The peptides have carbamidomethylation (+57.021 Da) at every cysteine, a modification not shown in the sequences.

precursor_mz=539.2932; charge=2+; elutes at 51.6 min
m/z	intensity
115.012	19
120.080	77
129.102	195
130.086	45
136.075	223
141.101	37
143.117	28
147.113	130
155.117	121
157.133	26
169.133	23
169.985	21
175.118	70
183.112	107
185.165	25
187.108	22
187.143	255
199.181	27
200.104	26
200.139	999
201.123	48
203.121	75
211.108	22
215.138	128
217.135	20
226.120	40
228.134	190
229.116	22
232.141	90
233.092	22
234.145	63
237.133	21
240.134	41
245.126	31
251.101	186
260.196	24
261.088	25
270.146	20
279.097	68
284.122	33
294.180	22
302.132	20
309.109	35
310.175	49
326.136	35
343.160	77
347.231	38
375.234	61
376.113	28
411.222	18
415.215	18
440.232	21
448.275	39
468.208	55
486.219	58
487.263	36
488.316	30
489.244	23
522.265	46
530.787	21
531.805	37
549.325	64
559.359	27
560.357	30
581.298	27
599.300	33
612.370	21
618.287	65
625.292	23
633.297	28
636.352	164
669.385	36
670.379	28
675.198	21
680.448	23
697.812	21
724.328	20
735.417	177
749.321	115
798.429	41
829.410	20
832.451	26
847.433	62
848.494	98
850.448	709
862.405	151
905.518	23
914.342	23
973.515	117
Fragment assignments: y1 +K 147.113, y2 +S 234.145, y3 +I 347.231, y4 +T 448.275, y5 +T 549.325, y6 +S 636.352, y7 +V 735.417, y8 +D 850.448, b2 +NI 228.134, b3 +D 343.160, y1-H2O 129.102, y1-NH3 130.086, b2-NH3 211.108, b3-NH3 326.136, a2 200.139, int(IS-H2O) 183.112, int(VS) 187.108, int(TI-CO) 187.143, int(IS) 201.123, int(TI) 215.138, int(ID) 229.116, int(DVS-H2O) 284.122, int(DVS) 302.132, int(IDVS) 415.215
Matches: {"NIDVSTTISK": 0.99}
PTMs: none
Theoretical neutral mass: 1076.5714 Da
Precursor error: +0.5 ppm
Share of listed intensity explained: 55%
Backbone bonds with an ion: 8 of 9
Protein match: Condensin complex subunit 2 (Ncaph, A0A9J7JTW2)
Position in protein: 86-95
Species: Cricetulus griseus
Observed mass: 1076.572 Da
Stretches of unproven order: N1-I2

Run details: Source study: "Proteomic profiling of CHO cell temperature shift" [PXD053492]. The material is from Cricetulus griseus. Experimental condition: strain: CHO-K1 (monoclonal antibody producing); material: cells; medium: SFM-II; treatment: temperature shift to 31 °C. Proteins were subjected to digestion with trypsin. Run on Orbitrap Eclipse, fragmented with HCD.